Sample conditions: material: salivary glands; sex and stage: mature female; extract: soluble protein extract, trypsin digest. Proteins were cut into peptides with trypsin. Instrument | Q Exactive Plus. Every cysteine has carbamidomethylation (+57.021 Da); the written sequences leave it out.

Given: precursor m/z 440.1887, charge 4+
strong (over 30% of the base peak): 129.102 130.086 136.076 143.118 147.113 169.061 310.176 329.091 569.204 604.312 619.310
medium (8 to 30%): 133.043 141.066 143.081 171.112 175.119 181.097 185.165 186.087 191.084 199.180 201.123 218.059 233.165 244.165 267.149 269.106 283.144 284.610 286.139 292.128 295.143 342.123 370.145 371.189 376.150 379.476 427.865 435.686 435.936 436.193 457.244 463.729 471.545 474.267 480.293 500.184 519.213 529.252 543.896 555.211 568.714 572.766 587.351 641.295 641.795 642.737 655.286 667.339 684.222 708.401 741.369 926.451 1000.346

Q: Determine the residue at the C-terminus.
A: It is lysine (K).

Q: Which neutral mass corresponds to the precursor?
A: 1756.726 Da, the result of (m/z minus 1.00728) times 4.

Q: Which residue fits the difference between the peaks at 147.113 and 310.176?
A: A difference of 163.063 is observed; it matches tyrosine (Y), residue mass 163.063.

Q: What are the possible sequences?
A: QGCMHSMGQHFFYK 0.99

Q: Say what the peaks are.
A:
y1-H2O 129.102
y1-NH3 130.086
imm. C(cam) 133.043
imm. Y 136.076
y1 147.113
b2-NH3 169.061
b2 186.087
int. GC 218.059
int. FF-CO 267.149
int. MH 269.106
int. FF 295.143
y2 310.176
b3-NH3 329.091
b6-H2O 2+ 342.123
y5 2+ 371.189
y10 3+ 427.865
precursor-H2O 4+ 435.686
precursor-NH3 4+ 435.936
y3 457.244
y7 2+ 463.729
y11 3+ 471.545
b9-H2O 2+ 500.184
y8 2+ 529.252
y13 3+ 543.896
b10-H2O 2+ 568.714
b10-NH3 2+ 569.204
y9 2+ 572.766
y4 604.312
y10 2+ 641.295
y10 2+ 13C 641.795
b11-NH3 2+ 642.737
b6-NH3 684.222
y5 741.369
y7 926.451
b9-NH3 1000.346

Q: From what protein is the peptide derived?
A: Uncharacterized protein (NEZAVI_LOCUS6971, A0A9P0H836), residues 205 to 218.